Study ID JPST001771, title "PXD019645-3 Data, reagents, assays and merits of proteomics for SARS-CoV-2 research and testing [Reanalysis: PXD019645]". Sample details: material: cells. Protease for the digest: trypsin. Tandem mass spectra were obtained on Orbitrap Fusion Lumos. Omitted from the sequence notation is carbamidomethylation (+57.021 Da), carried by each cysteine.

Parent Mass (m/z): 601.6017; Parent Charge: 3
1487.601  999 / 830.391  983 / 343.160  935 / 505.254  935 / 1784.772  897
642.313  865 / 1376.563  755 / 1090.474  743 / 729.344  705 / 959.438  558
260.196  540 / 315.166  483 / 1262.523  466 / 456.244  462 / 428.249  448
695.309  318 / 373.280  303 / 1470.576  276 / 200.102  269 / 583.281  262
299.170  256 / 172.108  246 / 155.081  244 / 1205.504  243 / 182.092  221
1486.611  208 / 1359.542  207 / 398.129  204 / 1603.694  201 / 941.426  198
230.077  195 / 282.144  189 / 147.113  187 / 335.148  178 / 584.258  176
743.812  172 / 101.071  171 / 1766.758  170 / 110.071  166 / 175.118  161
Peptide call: QAVQNGDMETSHGICR
Confidence in the match: 99%
Formula: C70H115N25O27S2
Calculated mass: 1801.7836 Da
Precursor mass error: -0.2 ppm
Share of listed intensity explained: 64%
Backbone bonds with an ion: 13 of 15
Measured neutral mass: 1801.783 Da
Explained peaks: 175.118: y1 +R, 335.148: y2 +C, 505.254: y4 +GI, 642.313: y5 +H, 729.344: y6 +S, 830.391: y7 +T, 959.438: y8 +E, 1090.474: y9 +M, 1205.504: y10 +D, 1262.523: y11 +G, 1376.563: y12 +N, 1603.694: y14 +VQ, 200.102: b2 +QA, 299.170: b3 +V, 941.426: y8-H2O, 1359.542: y12-NH3, 1486.611: y13-H2O, 1487.601: y13-NH3, 743.812: y13-H2O++, 182.092: b2-H2O, 282.144: b3-NH3, 695.309: b7-H2O, 101.071: a1, 172.108: a2, 110.071: H immonium